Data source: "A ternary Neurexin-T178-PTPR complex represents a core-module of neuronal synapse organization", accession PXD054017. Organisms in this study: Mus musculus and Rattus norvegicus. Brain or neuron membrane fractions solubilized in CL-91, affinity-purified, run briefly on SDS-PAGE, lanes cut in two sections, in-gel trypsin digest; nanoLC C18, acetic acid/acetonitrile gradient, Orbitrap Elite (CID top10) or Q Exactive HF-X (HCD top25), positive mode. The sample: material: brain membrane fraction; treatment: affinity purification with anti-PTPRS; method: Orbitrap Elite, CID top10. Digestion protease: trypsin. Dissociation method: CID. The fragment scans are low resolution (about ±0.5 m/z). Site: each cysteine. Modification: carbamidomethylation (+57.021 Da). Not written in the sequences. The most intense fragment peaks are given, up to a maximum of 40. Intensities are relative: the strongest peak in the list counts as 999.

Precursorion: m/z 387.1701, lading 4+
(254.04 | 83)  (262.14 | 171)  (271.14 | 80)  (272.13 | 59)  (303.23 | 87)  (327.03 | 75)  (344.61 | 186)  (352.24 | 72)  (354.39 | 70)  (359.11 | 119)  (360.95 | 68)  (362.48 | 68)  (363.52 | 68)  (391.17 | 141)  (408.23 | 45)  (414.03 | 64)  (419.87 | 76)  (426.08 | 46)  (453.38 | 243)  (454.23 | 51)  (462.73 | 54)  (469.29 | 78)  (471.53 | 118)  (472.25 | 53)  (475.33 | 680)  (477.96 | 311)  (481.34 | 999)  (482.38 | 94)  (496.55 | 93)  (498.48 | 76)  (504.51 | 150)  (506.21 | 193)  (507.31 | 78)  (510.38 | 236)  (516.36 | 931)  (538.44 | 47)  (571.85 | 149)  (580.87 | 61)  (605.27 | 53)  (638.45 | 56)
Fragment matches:
254.04 b2-NH3 or y4(2+)
262.14 y2
271.14 b2
303.23 y5(2+)
344.61 y9(3+)
391.17 y3
453.38 y7(2+)
471.53 b8(2+)
477.96 y12(3+)
506.21 y4
507.31 y4 M+1
516.36 y9(2+)
571.85 y10-H2O(2+)
580.87 y10(2+)
605.27 y5
638.45 y11(2+)
Peptide call: NRDEGS[-18.0106]YHVDESR (moderate, 70%); else NRDE[-18.0106]GSYHVDESR (very low, 10%); else NRD[-18.0106]EGSYHVDESR (very low, 10%)
Localization is not certain.
Neutral mass: 1544.651 Da